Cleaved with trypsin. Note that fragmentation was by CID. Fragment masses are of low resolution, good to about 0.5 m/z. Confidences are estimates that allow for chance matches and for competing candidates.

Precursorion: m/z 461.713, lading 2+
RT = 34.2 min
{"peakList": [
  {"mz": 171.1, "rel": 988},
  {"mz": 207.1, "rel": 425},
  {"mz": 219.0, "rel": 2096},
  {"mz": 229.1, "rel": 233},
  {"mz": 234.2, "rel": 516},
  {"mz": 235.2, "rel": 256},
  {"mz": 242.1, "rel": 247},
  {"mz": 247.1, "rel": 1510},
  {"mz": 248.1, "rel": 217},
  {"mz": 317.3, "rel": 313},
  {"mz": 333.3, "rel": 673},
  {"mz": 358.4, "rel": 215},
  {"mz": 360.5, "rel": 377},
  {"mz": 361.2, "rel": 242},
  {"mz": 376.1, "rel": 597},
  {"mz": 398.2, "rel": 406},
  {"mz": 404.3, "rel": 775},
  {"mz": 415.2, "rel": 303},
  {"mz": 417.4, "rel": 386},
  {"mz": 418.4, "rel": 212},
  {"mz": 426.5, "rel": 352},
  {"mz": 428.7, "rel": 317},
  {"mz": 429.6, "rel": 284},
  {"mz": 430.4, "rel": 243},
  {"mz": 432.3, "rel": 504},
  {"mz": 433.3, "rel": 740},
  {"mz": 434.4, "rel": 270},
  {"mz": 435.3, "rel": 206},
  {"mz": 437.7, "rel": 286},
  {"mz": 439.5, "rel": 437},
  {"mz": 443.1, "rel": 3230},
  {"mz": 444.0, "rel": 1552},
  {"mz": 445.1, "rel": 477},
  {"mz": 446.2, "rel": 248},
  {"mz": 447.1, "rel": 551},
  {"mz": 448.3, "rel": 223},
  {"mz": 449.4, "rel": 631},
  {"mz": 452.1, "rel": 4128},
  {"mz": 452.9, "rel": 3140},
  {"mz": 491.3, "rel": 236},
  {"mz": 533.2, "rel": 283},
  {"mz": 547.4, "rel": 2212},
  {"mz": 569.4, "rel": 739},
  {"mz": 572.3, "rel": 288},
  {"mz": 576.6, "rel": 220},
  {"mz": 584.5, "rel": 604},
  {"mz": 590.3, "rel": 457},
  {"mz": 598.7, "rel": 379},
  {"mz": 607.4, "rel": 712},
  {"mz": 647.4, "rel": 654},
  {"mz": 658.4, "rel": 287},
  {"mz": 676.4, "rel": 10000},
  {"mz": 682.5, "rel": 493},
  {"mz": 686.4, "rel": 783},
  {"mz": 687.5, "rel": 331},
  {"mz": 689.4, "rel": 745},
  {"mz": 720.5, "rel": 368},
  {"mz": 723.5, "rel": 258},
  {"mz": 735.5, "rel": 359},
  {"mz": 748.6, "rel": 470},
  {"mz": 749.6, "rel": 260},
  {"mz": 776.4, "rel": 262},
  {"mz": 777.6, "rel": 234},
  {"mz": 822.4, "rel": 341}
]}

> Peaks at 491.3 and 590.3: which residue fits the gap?
Gap of 99.0 observed, consistent with residue mass 99.1 for valine (V).

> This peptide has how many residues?
8 residues in total.

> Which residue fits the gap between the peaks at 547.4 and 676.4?
The step is 129.0; glutamate (E) has residue mass 129.0 and matches it.

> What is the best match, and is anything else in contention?
DMEDVVSK, probability 0.99

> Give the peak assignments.
676.4: y6, 547.4: y5, 219.0: a2, 247.1: b2, 689.4: b6, 333.3: y3, 376.1: b3, 234.2: y2, 432.3: y4, 590.3: b5, 572.3: b5-H2O, 658.4: y6-H2O, 776.4: b7, 491.3: b4, 229.1: b2-H2O

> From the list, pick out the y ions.
y2, y3, y4, y5 and y6.

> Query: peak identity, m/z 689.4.
Peak at m/z 689.4, assigned b6: the first 6 residues (DMEDVV), charge 1+.

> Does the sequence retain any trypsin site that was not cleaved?
No missed cleavages.